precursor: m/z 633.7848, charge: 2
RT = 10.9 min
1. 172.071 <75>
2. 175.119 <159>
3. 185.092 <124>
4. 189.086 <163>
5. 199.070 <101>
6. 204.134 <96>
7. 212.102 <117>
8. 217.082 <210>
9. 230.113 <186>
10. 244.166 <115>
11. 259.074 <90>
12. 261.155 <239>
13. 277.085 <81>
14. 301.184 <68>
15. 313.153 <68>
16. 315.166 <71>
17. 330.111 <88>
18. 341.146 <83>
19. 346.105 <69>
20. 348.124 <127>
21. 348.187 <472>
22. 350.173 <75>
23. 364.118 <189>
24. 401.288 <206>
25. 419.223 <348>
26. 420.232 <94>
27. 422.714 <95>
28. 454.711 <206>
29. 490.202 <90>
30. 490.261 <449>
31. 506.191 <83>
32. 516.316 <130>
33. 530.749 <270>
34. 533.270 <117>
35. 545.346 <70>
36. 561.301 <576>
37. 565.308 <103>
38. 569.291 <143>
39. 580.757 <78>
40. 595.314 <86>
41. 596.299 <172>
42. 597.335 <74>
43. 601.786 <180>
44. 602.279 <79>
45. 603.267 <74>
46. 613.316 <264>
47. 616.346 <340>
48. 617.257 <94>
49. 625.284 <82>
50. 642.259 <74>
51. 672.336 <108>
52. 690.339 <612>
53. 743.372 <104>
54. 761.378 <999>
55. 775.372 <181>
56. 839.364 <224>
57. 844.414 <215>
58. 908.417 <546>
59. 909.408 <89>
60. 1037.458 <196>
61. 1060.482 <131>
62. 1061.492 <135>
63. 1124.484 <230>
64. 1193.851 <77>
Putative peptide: AASEM[Oxidation]AEAAASGGK - secure
Mods: oxidation on M5; Chemical formula: C49H83N15O22S; Calculated monoisotopic mass: 1265.5558 Da; Explained intensity: 65%; Bond coverage: 11 of 13; Neutral mass: 1265.555 Da; Residues the ladder does not order: G13-K14
Peak labels: 189.086 = int SE-CO | 199.070 = int SE-H2O | 204.134 = y2 | 212.102 = b3-H2O | 217.082 = int SE | 230.113 = b3 | 259.074 = int EM[Oxidation]-H2O | 261.155 = y3 | 277.085 = int EM[Oxidation] | 330.111 = int EM[Oxidation]A-H2O | 341.146 = b4-H2O | 346.105 = int SEM[Oxidation]-H2O | 348.124 = int EM[Oxidation]A | 348.187 = y4 | 364.118 = int SEM[Oxidation] | 419.223 = y5 | 422.714 = y10-CH4SO^2 | 454.711 = y10^2 | 490.261 = y6 | 506.191 = b5 | 561.301 = y7 | 601.786 = precursor-CH4SO^2 | 672.336 = y8-H2O | 690.339 = y8 | 743.372 = y9-H2O | 761.378 = y9 | 844.414 = y10-CH4SO | 908.417 = y10 | 1037.458 = y11 | 1060.482 = y12-CH4SO | 1061.492 = y12-CH4SO+i | 1124.484 = y12

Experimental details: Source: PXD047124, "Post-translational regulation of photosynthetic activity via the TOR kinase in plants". This sample is of Nicotiana benthamiana origin. Experimental condition: material: leaf; treatment: biotin labelling; time: 2 h; extract: streptavidin enrichment of biotinylated proteins. Protease for the digest: trypsin. Recorded with HCD fragmentation (instrument: Q Exactive).